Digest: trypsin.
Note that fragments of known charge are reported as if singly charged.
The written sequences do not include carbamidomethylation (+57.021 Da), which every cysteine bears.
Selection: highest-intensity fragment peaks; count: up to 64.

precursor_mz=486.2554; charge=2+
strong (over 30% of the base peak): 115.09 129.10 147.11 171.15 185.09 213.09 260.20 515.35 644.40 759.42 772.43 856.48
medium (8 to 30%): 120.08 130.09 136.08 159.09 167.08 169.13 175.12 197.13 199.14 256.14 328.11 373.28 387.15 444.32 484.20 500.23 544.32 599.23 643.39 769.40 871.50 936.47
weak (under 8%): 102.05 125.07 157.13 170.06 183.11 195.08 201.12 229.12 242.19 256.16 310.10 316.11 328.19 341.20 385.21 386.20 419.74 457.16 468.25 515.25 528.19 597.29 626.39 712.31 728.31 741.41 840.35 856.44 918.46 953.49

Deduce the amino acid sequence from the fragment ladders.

A precursor at m/z 486.2554 with charge 2+ means a neutral mass of 970.496 Da.

y series from the C-terminal end, starting value H2O + H+ (19.018):
y1 147.11: +128.09 = K
y2 260.20: +113.09 = L/I
y3 373.28: +113.08 = L/I
y4 444.32: +71.04 = A
y5 515.35: +71.03 = A
y6 644.40: +129.05 = a mass that would fit E
y7 759.42: +115.02 = D
y8 856.48: +97.06 = P
Gap between the last y ion and the whole peptide (MH+): 115.02 = D

In the b series, reading runs from the N-terminus and begins at a proton (1.007):
b2 213.09: +212.08 = a gap, perhaps D + P
b3 328.11: +115.02 = D
b4 457.16: +129.05 = a mass that would fit E
b5 528.19: +71.03 = A
b6 599.23: +71.04 = A
b7 712.31: +113.08 = L/I
Step from the last b ion to MH+ less water: 241.18 = a gap, perhaps K + L/I

The steps fix DPD(129.05 Da)AALLK, where a mass stands for residues that they leave open. Mass does not tell L from I, so L stands for either.

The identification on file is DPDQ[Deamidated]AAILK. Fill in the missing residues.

The gap of 129.05 is Q[Deamidated], calculated 129.043.
Peptide mass: 970.497 Da (calculated).

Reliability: 0.99
Fragment annotation:
mz,ion
129.10,y1-H2O
130.09,y1-NH3
147.11,y1
185.09,a2
195.08,b2-H2O
213.09,b2
242.19,y2-H2O
256.16,internal AAI
260.20,y2
310.10,b3-H2O
316.11,internal DQ[Deamidated]A
328.11,b3
373.28,y3
385.21,internal Q[Deamidated]AAI
387.15,internal DQ[Deamidated]AA
419.74,y8-H2O(2+)
444.32,y4
457.16,b4
484.20,internal PDQ[Deamidated]AA
515.35,y5
528.19,b5
597.29,internal PDQ[Deamidated]AAI
599.23,b6
644.40,y6
712.31,b7
741.41,y7-H2O
759.42,y7
856.48,y8